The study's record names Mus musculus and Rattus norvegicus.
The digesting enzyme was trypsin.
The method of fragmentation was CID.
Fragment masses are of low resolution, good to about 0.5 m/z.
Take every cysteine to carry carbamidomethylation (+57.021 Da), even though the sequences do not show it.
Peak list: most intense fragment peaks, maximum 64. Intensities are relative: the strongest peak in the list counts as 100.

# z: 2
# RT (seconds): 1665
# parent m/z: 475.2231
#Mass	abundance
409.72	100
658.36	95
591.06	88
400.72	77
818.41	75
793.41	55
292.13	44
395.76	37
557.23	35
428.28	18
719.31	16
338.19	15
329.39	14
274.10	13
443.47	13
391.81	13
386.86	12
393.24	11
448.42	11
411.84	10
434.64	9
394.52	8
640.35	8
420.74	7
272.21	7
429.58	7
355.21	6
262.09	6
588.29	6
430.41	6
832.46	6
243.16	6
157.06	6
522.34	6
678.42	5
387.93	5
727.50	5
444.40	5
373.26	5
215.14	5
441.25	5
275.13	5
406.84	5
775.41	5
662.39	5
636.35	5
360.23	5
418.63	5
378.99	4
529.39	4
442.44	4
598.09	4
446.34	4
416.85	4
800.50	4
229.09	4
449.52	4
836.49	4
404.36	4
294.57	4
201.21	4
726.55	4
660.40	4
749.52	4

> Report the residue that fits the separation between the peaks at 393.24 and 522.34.
Gap: 129.10 | Match: glutamate (E) | Residue mass: 129.04

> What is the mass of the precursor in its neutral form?
Neutral mass: 948.432 Da; formula: (m/z − 1.00728) × 2.

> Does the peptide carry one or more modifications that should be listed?
No, there is none to report.

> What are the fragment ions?
292.13	y2
393.24	y3
522.34	y4
678.42	y5
793.41	y6
157.06	b2
272.21	b3
428.28	b4
557.23	b5
658.36	b6
818.41	b7
409.72	b7^2
274.10	y2-H2O
660.40	y5-H2O
775.41	y6-H2O
640.35	b6-H2O

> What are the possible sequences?
GVDRETCL
Posterior probability: 99%

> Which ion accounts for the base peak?
The peak at m/z 409.72 is b7^2: the first 7 residues (GVDRETC), charge 2+.

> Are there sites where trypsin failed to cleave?
Number missed: 1, directly after R4.

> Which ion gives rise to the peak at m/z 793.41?
m/z 793.41, ion y6, the last 6 residues (DRETCL), charge 1+.